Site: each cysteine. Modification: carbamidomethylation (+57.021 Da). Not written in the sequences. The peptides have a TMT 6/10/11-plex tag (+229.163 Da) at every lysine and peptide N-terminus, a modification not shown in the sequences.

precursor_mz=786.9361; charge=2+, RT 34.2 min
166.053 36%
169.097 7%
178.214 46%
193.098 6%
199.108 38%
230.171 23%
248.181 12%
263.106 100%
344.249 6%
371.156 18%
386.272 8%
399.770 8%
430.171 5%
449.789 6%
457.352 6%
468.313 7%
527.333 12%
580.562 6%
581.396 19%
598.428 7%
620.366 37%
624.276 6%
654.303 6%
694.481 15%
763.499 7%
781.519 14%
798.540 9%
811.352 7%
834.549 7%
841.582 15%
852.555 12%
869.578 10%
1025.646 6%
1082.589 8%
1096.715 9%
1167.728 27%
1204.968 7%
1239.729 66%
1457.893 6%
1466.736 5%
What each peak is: y2+ = 263.106, b10+ = 1239.729, y2-CH4SO+ = 199.108, b10++ = 620.366, y1+ = 166.053, cleaved tag = 230.171, b3-NH3+ = 581.396, PSAD internal = 371.156, b4-NH3+ = 694.481, a6+ = 841.582, b5-NH3+ = 781.519, b8++ = 527.333, b6-NH3+ = 852.555, b6+ = 869.578, b5+ = 798.540, b1+ = 386.272, b2-NH3+ = 468.313, AP internal = 169.097, b3+ = 598.428
Best match: RVIISAPSADAPM[+15.9949]
Confidence: very high
Modified residues: oxidation on M13
Precursor mass error: +2.1 ppm
Explained intensity: 69%
Backbone bonds with an ion: 8 of 12
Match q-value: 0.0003
Termini: one end was not made by the enzyme
Residues the ladder does not order: V2-I3, I4-S5, P7-S8, A9-D10

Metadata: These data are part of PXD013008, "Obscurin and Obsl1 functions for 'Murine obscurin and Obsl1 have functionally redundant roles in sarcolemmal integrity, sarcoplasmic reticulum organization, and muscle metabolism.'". The sample comes from Mus musculus. Experimental condition: run type: fraction series; material: soleus muscle. The proteins underwent trypsin digestion. How were the spectra acquired? On LTQ Orbitrap Elite, using HCD.